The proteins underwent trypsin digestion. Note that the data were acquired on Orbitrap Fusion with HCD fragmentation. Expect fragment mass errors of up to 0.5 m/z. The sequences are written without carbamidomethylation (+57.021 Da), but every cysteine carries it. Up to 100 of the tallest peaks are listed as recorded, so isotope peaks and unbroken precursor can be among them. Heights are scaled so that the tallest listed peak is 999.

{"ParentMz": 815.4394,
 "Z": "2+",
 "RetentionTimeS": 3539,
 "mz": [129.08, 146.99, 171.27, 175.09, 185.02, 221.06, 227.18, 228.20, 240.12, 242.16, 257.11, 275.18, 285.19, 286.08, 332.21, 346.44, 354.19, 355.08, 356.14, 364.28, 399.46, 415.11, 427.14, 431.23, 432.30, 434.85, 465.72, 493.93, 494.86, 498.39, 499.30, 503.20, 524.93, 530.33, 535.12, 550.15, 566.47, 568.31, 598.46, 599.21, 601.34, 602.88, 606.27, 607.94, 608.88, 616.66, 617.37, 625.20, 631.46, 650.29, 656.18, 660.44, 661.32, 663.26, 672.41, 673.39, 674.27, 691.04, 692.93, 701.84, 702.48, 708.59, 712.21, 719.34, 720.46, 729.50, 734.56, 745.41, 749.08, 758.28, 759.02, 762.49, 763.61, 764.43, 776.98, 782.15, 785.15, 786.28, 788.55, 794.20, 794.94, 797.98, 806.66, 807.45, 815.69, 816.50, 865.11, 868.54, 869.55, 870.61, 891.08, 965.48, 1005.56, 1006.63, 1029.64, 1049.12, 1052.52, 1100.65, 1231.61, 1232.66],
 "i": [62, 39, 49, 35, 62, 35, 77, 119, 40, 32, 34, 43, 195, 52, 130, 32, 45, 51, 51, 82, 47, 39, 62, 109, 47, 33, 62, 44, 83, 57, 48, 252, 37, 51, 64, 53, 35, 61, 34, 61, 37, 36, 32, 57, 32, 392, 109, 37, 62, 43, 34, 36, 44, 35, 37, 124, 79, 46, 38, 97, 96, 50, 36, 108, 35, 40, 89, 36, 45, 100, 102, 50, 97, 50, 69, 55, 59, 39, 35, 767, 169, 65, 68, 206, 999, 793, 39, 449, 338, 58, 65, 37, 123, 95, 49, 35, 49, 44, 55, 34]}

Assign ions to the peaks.
129.08 = y1-H2O+ | 228.20 = b2+ | 275.18 = y3+ | 285.19 = b3+ | 332.21 = y4+ | 431.23 = y5+ | 503.20 = y11++ | 530.33 = y6+ | 568.31 = y12++ | 601.34 = y7+ | 616.66 = y13++ | 672.41 = y8+ | 673.39 = y14++ | 701.84 = y15++ | 745.41 = b7-NH3+ | 762.49 = b7+ | 806.66 = p-H2O++ | 868.54 = y10+ | 1005.56 = y11+ | 1006.63 = y11+ isotope | 1029.64 = b10+ | 1100.65 = b11+ | 1231.61 = y13+ | 1232.66 = y13+ isotope

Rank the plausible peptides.
[+43.0058]-ALGNPEHPVAAVVGGAK (prob. 0.85)

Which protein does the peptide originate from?
Phosphoglycerate kinase (pgk, A0ABU5LNN6, Sphingomonas sanguinis), residues 184 to 200 (shared; other genes: 1).

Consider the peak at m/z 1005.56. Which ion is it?
m/z 1005.56 is identified as y11+, representing the last 11 residues (HPVAAVVGGAK), charge 1+.

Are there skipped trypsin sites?
Zero missed sites.

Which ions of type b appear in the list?
b2, b3, b7, b10 and b11.